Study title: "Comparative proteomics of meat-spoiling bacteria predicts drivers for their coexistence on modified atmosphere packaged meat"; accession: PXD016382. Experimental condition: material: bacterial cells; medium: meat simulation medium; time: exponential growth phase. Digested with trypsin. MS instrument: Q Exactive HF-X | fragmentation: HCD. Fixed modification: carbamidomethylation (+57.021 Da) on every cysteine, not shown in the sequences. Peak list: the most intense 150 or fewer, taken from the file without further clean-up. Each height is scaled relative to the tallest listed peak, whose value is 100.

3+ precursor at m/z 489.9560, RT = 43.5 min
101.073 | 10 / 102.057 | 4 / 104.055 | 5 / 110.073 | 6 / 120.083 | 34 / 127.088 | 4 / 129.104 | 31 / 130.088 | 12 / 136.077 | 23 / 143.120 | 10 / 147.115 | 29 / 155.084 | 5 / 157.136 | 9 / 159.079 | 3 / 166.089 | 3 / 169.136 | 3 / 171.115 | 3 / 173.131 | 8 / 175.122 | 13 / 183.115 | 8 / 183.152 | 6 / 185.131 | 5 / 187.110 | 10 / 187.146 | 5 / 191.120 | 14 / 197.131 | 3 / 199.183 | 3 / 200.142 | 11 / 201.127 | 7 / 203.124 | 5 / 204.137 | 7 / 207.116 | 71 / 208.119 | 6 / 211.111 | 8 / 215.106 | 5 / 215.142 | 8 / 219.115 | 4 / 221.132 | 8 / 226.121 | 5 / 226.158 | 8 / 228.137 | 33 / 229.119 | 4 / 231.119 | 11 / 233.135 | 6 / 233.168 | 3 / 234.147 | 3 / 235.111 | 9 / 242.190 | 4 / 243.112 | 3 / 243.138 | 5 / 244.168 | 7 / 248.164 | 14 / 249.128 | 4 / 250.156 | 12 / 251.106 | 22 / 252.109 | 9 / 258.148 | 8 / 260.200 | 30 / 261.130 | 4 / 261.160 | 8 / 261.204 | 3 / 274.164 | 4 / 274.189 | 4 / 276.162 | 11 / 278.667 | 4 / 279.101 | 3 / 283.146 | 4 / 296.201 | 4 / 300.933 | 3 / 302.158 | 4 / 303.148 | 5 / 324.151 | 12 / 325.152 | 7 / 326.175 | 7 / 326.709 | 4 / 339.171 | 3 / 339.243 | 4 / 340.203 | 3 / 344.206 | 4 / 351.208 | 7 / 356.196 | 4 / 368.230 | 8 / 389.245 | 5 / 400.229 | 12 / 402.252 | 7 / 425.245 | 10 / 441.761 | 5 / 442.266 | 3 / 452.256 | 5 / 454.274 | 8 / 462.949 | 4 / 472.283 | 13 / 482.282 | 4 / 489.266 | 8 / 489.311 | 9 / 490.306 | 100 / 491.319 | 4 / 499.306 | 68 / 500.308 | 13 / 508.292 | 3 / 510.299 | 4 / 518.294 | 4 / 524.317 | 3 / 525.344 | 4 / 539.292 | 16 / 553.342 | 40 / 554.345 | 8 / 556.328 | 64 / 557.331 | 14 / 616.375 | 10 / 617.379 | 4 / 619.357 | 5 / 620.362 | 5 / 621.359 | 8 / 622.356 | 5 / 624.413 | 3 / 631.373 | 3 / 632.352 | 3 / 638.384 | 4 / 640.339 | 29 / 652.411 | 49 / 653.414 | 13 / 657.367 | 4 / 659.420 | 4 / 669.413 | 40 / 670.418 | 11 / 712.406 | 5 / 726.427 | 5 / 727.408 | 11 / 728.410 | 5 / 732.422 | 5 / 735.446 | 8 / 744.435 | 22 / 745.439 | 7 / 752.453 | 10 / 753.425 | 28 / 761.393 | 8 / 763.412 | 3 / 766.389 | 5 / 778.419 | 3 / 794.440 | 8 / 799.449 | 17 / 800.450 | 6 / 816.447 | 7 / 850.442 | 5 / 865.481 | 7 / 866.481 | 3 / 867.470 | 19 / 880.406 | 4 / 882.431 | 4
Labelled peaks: 175.12 y1; 274.19 y2; 402.25 y3; 499.31 y4; 250.16 y4^2+; 556.33 y5; 278.67 y5^2+; 669.41 y6; 816.45 y7; 226.16 b2; 339.24 b3; 454.27 b4; 553.34 b5; 652.41 b6; 326.71 b6^2+; 799.45 b7; 400.23 b7^2+; 482.28 y4-NH3; 752.45 y7-CH4SO; 735.45 b7-CH4SO; 525.34 a5; 624.41 a6; 283.15 GPQ internal; 326.18 PID internal; 425.25 PIDV internal; 524.32 PIDVV internal; 101.07 Q immonium; 104.06 M immonium; 500.31 y4 isotope; 554.35 b5 isotope; 557.33 y5 isotope; 653.41 b6 isotope; 670.42 y6 isotope; 800.45 b7 isotope
Assignment: KPIDVVM[Oxidation]LGPQVR (very strong, 99%)
PTMs: oxidation on M7
Molecular formula: C65H114N18O18S
Calculated mass: 1466.8279 Da
Intensity explained: 31%
Cleavages seen: 11 of 12
Protein: PTS sugar transporter subunit IIB (RAK27_14995, A0AAW9JWH6)
Protein positions: 51-63
Observed mass: 1466.846 Da
Probable second peptide in the scan: INITSTFGK (2+), giving 147.12 y1; 204.14 y2; 228.14 b2; 351.21 y3; 452.26 y4; 539.29 y5; 640.34 y6; 753.43 y7; 867.47 y8